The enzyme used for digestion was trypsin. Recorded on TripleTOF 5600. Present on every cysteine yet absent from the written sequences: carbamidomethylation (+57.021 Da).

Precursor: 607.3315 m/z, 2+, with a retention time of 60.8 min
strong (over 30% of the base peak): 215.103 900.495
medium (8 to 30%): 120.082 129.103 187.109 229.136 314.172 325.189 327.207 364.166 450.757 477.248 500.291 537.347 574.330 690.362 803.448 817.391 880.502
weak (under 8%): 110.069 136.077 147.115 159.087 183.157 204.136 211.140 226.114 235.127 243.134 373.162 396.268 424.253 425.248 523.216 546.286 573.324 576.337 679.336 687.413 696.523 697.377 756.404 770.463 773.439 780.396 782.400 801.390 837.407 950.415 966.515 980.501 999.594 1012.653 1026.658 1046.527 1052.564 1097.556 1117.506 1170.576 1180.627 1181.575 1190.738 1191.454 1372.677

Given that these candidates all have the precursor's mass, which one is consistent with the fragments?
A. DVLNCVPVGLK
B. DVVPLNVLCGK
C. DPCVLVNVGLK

It's B: DVVPLNVLCGK.

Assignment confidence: near certain
Ion assignments: 900.495 -> y8; 215.103 -> b2; 450.757 -> y8(2+); 690.362 -> y6; 803.448 -> y7; 187.109 -> a2; 314.172 -> b3; 129.103 -> y1-H2O; 364.166 -> y3; 325.189 -> int(PLN); 477.248 -> y4; 500.291 -> y9(2+); 327.207 -> int(LNV); 147.115 -> y1; 204.136 -> y2; 697.377 -> int(PLNVLC)